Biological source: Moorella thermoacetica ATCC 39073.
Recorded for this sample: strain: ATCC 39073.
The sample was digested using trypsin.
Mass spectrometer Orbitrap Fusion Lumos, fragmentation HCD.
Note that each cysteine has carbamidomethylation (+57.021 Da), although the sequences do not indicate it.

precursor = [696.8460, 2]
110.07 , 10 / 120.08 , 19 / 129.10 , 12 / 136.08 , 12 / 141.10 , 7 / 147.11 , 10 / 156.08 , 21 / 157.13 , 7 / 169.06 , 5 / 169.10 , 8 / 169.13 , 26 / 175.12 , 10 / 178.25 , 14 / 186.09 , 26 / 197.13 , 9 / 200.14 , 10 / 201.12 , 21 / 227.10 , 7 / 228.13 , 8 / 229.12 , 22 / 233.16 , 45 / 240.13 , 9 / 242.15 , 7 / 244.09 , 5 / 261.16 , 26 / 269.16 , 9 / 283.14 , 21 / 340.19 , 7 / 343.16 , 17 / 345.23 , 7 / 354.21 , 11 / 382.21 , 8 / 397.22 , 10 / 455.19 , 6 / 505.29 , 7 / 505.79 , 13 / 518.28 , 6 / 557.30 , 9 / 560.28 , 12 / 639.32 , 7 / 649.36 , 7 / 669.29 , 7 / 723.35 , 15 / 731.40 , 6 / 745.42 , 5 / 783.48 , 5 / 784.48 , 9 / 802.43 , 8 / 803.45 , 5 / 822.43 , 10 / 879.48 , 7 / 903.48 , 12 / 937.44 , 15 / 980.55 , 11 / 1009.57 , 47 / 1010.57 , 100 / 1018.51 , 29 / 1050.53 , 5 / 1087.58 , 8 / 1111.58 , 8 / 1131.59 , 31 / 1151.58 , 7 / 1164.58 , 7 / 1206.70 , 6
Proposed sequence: VENLDVYYGAIH
Estimated confidence: 99%
Formula: C64H93N15O20; Theoretical neutral mass: 1391.6721 Da; Precursor error: +3.8 ppm; Cleavages seen: 10 of 11; Precursor neutral mass: 1391.677 Da; Cleavage: one end was not made by the enzyme; Residues the ladder does not order: V1-E2
Matched peaks:
110.07	Imm-H
136.08	Imm-Y
156.08	y1
201.12	a2
229.12	b2
242.15	internal GAI
269.16	y2
340.19	y3
343.16	b3
397.22	y4
455.19	internal YYGA
560.28	y5
723.35	y6
822.43	y7
937.44	y8
1050.53	y9
1164.58	y10